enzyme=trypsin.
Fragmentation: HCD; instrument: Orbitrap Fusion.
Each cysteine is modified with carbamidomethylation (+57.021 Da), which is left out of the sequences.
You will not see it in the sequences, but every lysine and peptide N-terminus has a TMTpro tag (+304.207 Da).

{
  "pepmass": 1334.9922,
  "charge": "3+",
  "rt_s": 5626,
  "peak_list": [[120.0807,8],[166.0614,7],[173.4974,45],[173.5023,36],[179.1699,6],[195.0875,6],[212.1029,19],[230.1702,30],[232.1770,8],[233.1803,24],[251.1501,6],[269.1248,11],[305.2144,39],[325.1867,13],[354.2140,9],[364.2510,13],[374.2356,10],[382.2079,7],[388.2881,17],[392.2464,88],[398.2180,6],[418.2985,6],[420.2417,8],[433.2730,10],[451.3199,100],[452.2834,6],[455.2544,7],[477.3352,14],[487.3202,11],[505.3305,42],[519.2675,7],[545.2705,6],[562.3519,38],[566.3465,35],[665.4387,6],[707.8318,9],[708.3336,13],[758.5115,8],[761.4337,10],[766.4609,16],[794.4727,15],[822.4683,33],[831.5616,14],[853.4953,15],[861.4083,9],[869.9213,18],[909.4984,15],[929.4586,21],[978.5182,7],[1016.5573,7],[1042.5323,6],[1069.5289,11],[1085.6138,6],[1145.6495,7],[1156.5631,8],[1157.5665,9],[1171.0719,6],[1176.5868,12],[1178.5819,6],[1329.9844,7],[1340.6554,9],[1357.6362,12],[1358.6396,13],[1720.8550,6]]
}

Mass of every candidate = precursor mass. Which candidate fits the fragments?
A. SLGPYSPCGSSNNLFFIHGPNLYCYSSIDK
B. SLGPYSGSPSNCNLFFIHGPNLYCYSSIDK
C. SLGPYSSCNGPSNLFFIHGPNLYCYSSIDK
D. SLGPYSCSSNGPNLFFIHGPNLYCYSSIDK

SLGPYSCSSNGPNLFFIHGPNLYCYSSIDK, listed as D.

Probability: 99%
Fragment assignments: F immonium at 120.0807 | int(HG) at 195.0875 | int(PN) at 212.1029 | int(IH) at 251.1501 | int(NGP) at 269.1248 | tag ion at 305.2144 | int(PNL) at 325.1867 | a1 at 364.2510 | int(GPNL) at 382.2079 | b1 at 392.2464 | int(FIH) at 398.2180 | y1 at 451.3199 | a2 at 477.3352 | b2-H2O at 487.3202 | b2 at 505.3305 | b3 at 562.3519 | y2 at 566.3465 | y4 at 766.4609 | a5 at 794.4727 | b5 at 822.4683 | y5 at 853.4953 | b6 at 909.4984 | y13^2 at 929.4586 | y6 at 1016.5573 | b7 at 1069.5289 | b8 at 1156.5631 | b8+i at 1157.5665 | y7 at 1176.5868 | b10 at 1357.6362 | b10+i at 1358.6396 | y12 at 1720.8550